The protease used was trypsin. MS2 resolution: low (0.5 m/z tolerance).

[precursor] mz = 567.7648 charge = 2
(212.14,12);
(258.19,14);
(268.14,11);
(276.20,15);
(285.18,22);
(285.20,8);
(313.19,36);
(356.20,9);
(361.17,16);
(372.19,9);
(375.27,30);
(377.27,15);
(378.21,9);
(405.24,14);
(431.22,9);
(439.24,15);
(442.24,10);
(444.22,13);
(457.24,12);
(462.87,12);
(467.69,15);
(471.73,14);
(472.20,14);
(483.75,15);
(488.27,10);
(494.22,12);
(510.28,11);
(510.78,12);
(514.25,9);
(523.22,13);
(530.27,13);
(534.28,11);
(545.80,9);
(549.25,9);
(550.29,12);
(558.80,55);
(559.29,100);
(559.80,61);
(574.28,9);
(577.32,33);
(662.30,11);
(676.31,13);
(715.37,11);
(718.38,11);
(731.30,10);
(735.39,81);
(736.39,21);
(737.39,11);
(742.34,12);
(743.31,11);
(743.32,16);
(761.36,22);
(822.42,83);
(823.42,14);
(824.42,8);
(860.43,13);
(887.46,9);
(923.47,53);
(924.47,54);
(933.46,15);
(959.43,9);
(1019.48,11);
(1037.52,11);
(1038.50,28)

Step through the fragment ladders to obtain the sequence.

The precursor at m/z 567.7648, charge 2+, has a neutral mass of 1133.515 Da.

y ladder (C-terminus first), start = water + proton (19.018):
y2 276.20: +257.18 = a gap that may be A + W, or C(+57.02) + P, or E + K/Q, or R + T (this step gives no order)
y3 375.27: +99.07 = V
y5 577.32: +202.05 = a gap that may be A + M, or D + S, or T + T (this step gives no order)
y7 735.39: +158.07 = a gap that may be A + S, or G + T (this step gives no order)
y8 822.42: +87.03 = S
y9 923.47: +101.05 = T
y10 1037.52: +114.05 = N
What is left from the last y ion to MH+: 97.00 = P

Starting from a proton (1.007), the b series reads from the N-terminus:
b2 212.14: +211.13 = a gap that may be N + P (this step gives no order)
b3 313.19: +101.05 = T
b5 457.24: +144.05 = a gap that may be G + S (this step gives no order)

The complement of y 735.39 lies 57.10 from b 457.24: G
The complement of y 577.32 lies 100.97 from b 457.24: T

Sequence with mass gaps: PNTSGT[202.05]V[257.18].

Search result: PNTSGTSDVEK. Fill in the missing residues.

202.05 Da is SD, whose residues add up to 202.059.
257.18 Da is EK, whose residues add up to 257.138.
Whole peptide: calculated 1133.520 Da, measured 1133.515.

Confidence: near certain
Peak labels:
276.20: y2
375.27: y3
577.32: y5
735.39: y7
822.42: y8
923.47: y9
1037.52: y10
212.14: b2
313.19: b3
457.24: b5
258.19: y2-H2O
718.38: y7-NH3
1019.48: y10-H2O
439.24: b5-H2O
742.34: b8-H2O
743.32: b8-NH3
285.18: a3
372.19: a4
558.80: parent-H2O 2+
736.39: y7 iso1
823.42: y8 iso1